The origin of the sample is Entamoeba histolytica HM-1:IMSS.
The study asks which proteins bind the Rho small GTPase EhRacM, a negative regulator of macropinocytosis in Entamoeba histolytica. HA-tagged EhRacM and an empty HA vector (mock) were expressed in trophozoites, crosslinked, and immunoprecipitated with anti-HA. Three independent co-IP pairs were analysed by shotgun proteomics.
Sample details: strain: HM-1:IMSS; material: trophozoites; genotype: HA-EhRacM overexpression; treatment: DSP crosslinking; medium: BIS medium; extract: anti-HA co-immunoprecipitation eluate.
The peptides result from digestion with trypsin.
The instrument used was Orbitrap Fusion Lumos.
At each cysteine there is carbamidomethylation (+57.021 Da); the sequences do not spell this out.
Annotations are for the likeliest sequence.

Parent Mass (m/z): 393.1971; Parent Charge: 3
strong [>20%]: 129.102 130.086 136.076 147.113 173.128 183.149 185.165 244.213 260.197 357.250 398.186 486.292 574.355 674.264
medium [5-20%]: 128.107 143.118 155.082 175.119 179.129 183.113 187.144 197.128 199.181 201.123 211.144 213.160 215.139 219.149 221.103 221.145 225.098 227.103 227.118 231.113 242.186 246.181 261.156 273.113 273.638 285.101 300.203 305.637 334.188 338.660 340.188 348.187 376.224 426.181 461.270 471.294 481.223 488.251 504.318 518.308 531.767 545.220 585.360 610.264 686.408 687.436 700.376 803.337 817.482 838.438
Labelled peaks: 147.113 = y1; 260.197 = y2; 357.250 = y3; 179.129 = y3^2; 504.318 = y4; 285.101 = b2; 398.186 = b3; 545.220 = b4; 273.113 = b4^2; 674.264 = b5; 129.102 = y1-H2O; 130.086 = y1-NH3; 242.186 = y2-H2O; 221.103 = b2-CH4SO; 334.188 = b3-CH4SO; 481.223 = b4-CH4SO; 610.264 = b5-CH4SO
Proposed peptide: M(ox)HLM(ox)EFPLK
Assignment confidence: 99%
Alternative assignments: none found
Modifications: oxidation on M1 and oxidation on M4; Error: +2.0 ppm; Explained intensity: 45%; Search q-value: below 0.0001; Source protein: Sulfotransferase, putative (EHI_197340, C4LVF0); Protein positions: 246-254; Measured neutral mass: 1176.569 Da; Order taken from the database: M1-H2